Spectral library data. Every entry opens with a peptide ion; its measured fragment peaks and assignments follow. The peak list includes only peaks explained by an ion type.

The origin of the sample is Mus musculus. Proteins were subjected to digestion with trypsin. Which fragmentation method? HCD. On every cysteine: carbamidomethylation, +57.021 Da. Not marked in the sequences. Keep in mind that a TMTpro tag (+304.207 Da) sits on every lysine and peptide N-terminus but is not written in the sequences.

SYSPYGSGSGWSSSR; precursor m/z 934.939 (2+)
136.076(1138) <immonium Y>
158.092(1558) <y1-17>
159.092(2912) <immonium W>
175.119(4304) <y1>
262.151(1168) <y2>
305.214(1964) <whole tag>
349.182(1292) <y3>
364.252(1658) <a1>
392.247(8330) <b1>
436.215(1611) <y4>
527.317(1928) <a2>
537.299(1252) <b2-18>
555.311(5271) <b2>
614.348(2303) <a3>
624.332(1239) <b3-18>
642.343(9999) <b3>
679.318(1320) <y6>
823.369(1822) <y8>
902.460(2455) <b5>
910.403(1266) <y9>
967.423(3011) <y10>
968.425(3449) <y10 13C>
1046.512(1246) <b7>
1047.517(1334) <b7 13C>
1210.521(1631) <y12-17>
1227.541(7120) <y12>
1314.573(3901) <y13>
1477.634(1405) <y14>
ID confidence: 0.99

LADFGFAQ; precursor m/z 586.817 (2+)
120.081(9462) <immonium F>
147.076(5800) <y1>
177.102(323) <int(FG-28)>
200.103(235) <y2-18>
201.087(1257) <y2-17>
205.097(250) <int(FG)>
218.114(3469) <y2>
305.215(327) <whole tag>
390.304(477) <a1>
418.299(1507) <b1>
489.336(1048) <b2>
576.368(718) <a3>
577.810(163) <p-18^2>
604.363(4121) <b3>
751.431(1614) <b4>
780.457(108) <a5>
790.442(258) <b5-18>
808.453(9999) <b5>
927.527(2807) <a6>
937.510(105) <b6-18>
955.521(4526) <b6>
998.562(326) <a7>
1026.558(2376) <b7>
ID confidence: 0.99